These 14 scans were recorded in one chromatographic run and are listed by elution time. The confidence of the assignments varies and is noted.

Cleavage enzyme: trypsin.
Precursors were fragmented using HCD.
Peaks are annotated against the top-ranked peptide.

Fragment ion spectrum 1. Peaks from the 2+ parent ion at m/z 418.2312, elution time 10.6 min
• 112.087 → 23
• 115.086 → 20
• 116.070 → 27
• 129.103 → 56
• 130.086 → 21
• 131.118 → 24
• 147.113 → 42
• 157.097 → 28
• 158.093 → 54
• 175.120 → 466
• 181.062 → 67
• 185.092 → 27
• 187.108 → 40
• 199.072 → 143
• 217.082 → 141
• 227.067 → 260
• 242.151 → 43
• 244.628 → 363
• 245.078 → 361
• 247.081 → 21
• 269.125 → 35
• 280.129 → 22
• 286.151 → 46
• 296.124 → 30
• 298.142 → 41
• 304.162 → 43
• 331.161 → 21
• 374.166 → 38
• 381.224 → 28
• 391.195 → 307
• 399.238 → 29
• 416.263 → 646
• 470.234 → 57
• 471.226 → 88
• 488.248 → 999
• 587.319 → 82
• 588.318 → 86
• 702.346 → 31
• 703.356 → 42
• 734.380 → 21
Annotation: nothing assigned
Sequences that fit: unidentified

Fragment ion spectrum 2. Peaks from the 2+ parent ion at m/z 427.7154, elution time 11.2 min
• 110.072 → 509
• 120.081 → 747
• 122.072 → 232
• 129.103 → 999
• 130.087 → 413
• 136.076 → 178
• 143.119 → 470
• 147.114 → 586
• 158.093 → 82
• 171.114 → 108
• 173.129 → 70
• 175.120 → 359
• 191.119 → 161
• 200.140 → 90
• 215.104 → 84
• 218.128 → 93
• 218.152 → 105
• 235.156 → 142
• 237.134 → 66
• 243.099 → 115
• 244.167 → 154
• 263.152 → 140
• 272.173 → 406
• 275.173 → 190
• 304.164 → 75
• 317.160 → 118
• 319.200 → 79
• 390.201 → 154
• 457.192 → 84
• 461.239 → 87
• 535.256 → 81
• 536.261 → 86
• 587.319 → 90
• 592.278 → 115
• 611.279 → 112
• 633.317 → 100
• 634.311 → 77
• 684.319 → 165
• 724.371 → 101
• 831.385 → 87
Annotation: y1-H2O = 129.10; y1-NH3 = 130.09; immonium Y = 136.08; a2 = 143.12; y1 = 147.11; b2 = 171.11; y2-H2O = 200.14; y2 = 218.15; y3 = 319.20; y6 = 684.32
Sequences that fit: {"AVSYDTAK": 0.75}

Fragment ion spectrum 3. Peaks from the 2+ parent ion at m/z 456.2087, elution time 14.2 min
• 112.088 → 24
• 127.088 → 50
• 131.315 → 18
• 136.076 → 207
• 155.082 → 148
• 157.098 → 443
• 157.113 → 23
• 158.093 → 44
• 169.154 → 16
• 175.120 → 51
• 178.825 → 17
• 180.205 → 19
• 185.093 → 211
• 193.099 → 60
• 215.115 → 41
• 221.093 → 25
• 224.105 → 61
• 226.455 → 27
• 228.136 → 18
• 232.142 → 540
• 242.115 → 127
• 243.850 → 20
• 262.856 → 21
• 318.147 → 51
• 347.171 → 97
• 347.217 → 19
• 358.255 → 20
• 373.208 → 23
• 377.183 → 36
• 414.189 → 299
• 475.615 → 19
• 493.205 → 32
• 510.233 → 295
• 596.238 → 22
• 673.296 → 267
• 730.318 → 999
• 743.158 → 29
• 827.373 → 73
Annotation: nothing assigned
Sequences that fit: no reliable match

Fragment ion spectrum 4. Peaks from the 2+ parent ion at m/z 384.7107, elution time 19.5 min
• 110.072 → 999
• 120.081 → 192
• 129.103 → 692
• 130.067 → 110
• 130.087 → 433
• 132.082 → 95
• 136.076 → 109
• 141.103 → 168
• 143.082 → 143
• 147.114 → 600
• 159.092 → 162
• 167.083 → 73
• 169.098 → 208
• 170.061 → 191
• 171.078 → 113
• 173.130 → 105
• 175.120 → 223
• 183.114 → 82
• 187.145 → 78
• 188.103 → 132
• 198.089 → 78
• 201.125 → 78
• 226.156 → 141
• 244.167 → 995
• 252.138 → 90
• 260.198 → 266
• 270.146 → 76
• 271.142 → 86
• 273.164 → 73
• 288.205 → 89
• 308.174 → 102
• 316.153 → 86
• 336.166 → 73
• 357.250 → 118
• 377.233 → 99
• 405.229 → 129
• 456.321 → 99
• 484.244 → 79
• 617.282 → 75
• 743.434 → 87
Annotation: nothing assigned
Sequences that fit: unknown

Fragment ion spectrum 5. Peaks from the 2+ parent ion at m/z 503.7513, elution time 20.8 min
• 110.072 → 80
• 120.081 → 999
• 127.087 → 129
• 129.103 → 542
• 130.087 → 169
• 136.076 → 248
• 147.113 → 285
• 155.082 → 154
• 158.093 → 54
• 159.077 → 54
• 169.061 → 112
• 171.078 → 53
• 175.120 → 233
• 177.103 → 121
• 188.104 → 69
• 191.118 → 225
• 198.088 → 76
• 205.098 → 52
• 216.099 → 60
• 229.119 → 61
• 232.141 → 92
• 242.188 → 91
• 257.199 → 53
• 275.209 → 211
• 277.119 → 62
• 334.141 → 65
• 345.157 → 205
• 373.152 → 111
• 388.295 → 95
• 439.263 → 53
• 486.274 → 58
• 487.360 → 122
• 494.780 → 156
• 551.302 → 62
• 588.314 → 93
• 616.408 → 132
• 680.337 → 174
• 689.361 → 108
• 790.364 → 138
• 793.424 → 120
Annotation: a2 = 127.09; immonium Y = 136.08; b2 = 155.08; y1-NH3 = 158.09; y1 = 175.12; y2 = 232.14; y6 = 588.31; y7 = 689.36
Sequences that fit: {"GPYTGIADGR": 0.85}
Chemical formula: C43H67N13O15 | Intensity explained: 19% | Bond coverage: 5 of 9 | Order not fixed by the main ion series: G1-P2, G5-D8

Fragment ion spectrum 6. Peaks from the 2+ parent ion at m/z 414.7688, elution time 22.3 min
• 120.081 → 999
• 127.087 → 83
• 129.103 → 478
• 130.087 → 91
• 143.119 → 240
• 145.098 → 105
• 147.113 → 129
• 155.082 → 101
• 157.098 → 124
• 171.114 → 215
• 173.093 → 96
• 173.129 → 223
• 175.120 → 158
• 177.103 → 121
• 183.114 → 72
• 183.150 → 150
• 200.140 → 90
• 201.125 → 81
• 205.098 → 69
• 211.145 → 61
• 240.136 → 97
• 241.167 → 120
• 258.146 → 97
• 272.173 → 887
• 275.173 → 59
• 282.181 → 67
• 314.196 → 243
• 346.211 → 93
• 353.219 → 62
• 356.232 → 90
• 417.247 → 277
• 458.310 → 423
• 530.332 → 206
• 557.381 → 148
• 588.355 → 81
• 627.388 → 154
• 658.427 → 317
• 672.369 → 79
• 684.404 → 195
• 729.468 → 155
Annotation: y1-H2O = 129.10; y1-NH3 = 130.09; a2 = 143.12; y1 = 147.11; b2 = 171.11; b3-NH3 = 282.18; b4 = 356.23; y5 = 530.33; y6 = 658.43; y7 = 729.47
Sequences that fit: {"VAKGQVVK": 0.90}
Chemical formula: C37H69N11O10 | Intensity explained: 26% | Bond coverage: 5 of 7 | Order not fixed by the main ion series: Q5-V7

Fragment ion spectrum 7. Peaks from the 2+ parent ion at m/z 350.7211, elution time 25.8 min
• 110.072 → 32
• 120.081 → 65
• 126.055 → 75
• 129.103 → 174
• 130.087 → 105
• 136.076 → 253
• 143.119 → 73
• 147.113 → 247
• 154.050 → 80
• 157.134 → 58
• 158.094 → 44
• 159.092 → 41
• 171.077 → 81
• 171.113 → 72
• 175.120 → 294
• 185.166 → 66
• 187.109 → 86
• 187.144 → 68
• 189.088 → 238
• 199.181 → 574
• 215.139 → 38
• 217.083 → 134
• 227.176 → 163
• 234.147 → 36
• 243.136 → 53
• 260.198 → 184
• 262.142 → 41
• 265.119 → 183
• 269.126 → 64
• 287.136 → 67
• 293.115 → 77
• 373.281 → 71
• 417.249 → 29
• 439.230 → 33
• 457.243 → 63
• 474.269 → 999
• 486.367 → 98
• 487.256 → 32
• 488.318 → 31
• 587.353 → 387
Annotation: nothing assigned
Sequences that fit: none found

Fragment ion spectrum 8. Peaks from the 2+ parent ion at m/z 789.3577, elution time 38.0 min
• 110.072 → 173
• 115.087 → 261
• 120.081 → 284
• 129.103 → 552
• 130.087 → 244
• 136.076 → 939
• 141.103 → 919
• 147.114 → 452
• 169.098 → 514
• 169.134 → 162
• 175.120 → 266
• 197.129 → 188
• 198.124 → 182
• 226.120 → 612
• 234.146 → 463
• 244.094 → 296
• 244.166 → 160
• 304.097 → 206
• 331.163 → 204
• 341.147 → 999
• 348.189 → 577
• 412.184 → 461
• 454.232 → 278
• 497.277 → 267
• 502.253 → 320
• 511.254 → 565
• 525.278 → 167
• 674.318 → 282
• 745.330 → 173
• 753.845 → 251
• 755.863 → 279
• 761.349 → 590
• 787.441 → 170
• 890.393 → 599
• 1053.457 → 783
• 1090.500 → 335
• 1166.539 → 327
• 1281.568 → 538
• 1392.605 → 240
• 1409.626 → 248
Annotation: y1-H2O = 129.10; y1-NH3 = 130.09; immonium Y = 136.08; a2 = 141.10; y1 = 147.11; b2 = 169.10; internal PQ-CO = 198.12; internal PQ = 226.12; y2 = 234.15; internal QD = 244.09; y3-NH3 = 331.16; internal PQD = 341.15; y3 = 348.19; b4 = 412.18; internal PQDL = 454.23; y4 = 511.25; y5 = 674.32; y12-NH3++ = 745.33; y12++ = 753.85; y6 = 761.35; y7 = 890.39; y8 = 1053.46; y9 = 1166.54; y10 = 1281.57; y11-NH3 = 1392.61; y11 = 1409.63
Sequences that fit: {"APQDLYESYYNSK": 0.99}
Chemical formula: C71H100N16O25 | Intensity explained: 79% | Bond coverage: 12 of 12 | Order not fixed by the main ion series: none

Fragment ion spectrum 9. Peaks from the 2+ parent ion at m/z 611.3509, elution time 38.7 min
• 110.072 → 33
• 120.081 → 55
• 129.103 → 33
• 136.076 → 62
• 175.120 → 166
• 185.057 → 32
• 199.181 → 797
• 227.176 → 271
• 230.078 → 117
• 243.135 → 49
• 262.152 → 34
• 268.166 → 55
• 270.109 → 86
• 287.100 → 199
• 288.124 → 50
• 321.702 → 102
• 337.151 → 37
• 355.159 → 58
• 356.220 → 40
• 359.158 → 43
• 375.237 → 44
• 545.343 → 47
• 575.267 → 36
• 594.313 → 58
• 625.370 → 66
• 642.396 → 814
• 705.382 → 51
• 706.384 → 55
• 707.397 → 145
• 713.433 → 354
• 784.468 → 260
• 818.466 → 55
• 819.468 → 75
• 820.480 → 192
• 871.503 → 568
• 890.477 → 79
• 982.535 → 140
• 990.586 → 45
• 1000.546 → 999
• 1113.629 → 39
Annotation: nothing assigned
Sequences that fit: not identified

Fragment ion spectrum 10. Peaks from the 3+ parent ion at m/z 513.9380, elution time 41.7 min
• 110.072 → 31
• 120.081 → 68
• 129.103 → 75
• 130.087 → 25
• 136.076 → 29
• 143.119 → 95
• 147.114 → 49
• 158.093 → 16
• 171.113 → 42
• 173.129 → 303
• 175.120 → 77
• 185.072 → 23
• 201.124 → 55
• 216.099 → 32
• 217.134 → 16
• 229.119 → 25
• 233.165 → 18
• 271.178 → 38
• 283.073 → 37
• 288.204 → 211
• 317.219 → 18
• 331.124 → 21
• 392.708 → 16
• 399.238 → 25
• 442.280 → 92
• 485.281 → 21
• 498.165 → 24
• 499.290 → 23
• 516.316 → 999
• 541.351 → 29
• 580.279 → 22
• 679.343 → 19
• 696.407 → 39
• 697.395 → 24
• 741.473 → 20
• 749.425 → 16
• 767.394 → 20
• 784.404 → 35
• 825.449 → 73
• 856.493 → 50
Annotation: immonium H = 110.07; y1-NH3 = 158.09; y1 = 175.12; y7++ = 392.71; b3 = 399.24; y7-NH3 = 767.39; y7 = 784.40
Sequences that fit: {"LVWNDKNSHTLGR": 0.35}

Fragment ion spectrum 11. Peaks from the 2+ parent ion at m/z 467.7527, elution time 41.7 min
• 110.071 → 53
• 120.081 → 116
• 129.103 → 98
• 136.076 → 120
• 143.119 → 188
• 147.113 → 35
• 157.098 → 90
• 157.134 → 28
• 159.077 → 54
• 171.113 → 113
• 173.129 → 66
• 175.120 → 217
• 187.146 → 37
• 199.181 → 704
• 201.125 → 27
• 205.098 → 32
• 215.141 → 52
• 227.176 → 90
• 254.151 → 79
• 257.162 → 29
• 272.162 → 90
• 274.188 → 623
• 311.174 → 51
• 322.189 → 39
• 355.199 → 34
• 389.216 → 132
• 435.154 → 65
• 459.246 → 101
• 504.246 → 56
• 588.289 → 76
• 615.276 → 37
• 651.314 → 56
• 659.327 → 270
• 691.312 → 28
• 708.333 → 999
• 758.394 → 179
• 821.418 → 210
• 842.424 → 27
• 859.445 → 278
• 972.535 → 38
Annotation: nothing assigned
Sequences that fit: unknown

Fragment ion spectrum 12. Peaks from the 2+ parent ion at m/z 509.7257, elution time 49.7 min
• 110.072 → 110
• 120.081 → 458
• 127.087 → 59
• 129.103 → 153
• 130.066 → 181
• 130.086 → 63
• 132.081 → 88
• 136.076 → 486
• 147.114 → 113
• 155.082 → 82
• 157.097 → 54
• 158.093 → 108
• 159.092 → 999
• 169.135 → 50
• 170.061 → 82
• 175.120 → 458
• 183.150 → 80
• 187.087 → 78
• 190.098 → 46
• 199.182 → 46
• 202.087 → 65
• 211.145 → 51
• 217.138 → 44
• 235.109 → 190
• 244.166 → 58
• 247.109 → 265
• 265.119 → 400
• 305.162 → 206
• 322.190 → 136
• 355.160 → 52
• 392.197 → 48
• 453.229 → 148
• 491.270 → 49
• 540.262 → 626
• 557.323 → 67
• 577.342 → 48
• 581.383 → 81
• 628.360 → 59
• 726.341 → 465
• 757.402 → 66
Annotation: immonium F = 120.08; immonium Y = 136.08; y1-NH3 = 158.09; immonium W = 159.09; y1 = 175.12; a2 = 265.12; y2-NH3 = 305.16; y2 = 322.19; y5-NH3++ = 355.16; y3 = 453.23; y4 = 540.26; y5 = 726.34
Sequences that fit: {"EYWSMFR": 0.95}
Chemical formula: C48H63N11O12S | Intensity explained: 66% | Bond coverage: 5 of 6 | Order not fixed by the main ion series: E1-Y2

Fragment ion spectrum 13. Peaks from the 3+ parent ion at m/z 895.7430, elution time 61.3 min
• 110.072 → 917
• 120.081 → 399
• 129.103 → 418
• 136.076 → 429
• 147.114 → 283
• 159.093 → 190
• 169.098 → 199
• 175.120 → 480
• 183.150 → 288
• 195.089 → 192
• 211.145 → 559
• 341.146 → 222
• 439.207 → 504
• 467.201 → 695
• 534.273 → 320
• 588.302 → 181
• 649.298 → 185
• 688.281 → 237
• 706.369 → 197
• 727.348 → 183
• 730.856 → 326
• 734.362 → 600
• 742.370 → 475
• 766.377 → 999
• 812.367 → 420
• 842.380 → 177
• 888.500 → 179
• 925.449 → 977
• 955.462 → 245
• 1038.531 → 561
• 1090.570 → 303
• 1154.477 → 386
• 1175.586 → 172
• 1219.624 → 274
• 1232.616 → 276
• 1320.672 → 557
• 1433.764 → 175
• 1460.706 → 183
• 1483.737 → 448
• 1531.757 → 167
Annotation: nothing assigned
Sequences that fit: unknown

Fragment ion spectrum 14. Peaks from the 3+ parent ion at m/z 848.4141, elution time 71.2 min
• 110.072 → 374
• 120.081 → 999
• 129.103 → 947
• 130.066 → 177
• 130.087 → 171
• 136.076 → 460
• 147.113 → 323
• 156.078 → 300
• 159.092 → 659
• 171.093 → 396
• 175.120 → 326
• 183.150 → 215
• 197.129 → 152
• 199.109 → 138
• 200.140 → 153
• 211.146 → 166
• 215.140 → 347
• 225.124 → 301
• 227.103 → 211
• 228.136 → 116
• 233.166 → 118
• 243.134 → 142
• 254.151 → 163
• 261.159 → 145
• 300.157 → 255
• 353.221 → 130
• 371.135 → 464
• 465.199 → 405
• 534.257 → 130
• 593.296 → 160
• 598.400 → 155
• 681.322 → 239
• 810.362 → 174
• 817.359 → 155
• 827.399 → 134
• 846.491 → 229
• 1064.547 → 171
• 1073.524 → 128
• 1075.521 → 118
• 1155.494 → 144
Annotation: nothing assigned
Sequences that fit: no peptide assigned